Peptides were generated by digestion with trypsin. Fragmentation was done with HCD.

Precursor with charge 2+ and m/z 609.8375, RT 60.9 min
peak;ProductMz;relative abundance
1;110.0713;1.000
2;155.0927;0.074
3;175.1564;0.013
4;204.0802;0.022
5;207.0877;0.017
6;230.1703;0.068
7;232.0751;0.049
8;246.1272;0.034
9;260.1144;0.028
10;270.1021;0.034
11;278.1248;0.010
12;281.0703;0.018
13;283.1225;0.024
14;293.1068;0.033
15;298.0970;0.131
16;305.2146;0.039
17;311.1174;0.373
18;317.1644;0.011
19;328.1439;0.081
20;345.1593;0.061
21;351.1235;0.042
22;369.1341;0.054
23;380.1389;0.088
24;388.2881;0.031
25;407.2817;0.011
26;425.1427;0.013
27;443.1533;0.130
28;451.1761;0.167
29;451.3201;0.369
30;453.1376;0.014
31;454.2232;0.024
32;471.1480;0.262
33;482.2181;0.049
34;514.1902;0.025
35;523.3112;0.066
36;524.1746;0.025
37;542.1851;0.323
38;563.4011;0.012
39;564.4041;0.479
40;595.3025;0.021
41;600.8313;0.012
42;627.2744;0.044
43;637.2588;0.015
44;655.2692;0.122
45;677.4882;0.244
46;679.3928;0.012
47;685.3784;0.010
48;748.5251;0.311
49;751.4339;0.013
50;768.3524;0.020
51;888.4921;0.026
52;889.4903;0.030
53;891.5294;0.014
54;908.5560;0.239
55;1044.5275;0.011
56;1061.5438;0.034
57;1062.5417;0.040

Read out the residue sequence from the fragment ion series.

The precursor m/z of 609.8375 at charge 2+ translates to a neutral mass of 1217.660 Da.

Start at 19.018 (water plus a proton) and follow the y series from the C-terminus:
y1 451.3201: +432.3023 = K(+304.21)
y2 564.4041: +113.0840 = L/I
y3 677.4882: +113.0841 = L/I
y4 748.5251: +71.0369 = A
y5 908.5560: +160.0309 = C(+57.02)
Subtract the last y ion from the whole peptide (MH+): 310.11 = a gap (could be M(+15.99) + Y, in either order)

b ions, from the N-terminus, starting at a proton (1.007):
b2 311.1174: +310.1101 = a gap (could be M(+15.99) + Y, in either order)
b3 471.1480: +160.0306 = C(+57.02)
b4 542.1851: +71.0371 = A
b5 655.2692: +113.0841 = L/I
b6 768.3524: +113.0832 = L/I
From the end of the b ladder to the whole peptide (MH+, less water): 432.30 = K(+304.21)

So far the sequence reads [gap 310.1101]C[Carbamidomethyl]ALLK[TMTpro], with masses in place of the unread parts. L = Leu or Ile.

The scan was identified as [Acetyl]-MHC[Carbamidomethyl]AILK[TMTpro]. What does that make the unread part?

[Acetyl]-MH accounts for the 310.1101 gap (calc. 310.110).
Its calculated mass is 1217.659 Da, and the precursor gives 1217.660.

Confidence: 99%
Matched peaks: Imm-H (110.0713); internal C[Carbamidomethyl]A-CO (204.0802); internal C[Carbamidomethyl]A (232.0751); internal HC[Carbamidomethyl]-CO (270.1021); a2 (283.1225); b2-H2O (293.1068); internal HC[Carbamidomethyl] (298.0970); whole tag (305.2146); b2 (311.1174); internal C[Carbamidomethyl]AI (345.1593); internal HC[Carbamidomethyl]A (369.1341); a3 (443.1533); y1 (451.3201); b3-H2O (453.1376); b3 (471.1480); internal HC[Carbamidomethyl]AI (482.2181); a4 (514.1902); y6^2+ (523.3112); b4-H2O (524.1746); b4 (542.1851); y2 (564.4041); parent-H2O^2+ (600.8313); a5 (627.2744); b5-H2O (637.2588); b5 (655.2692); y3 (677.4882); y4 (748.5251); b6 (768.3524); y5-NH3 (891.5294); y5 (908.5560)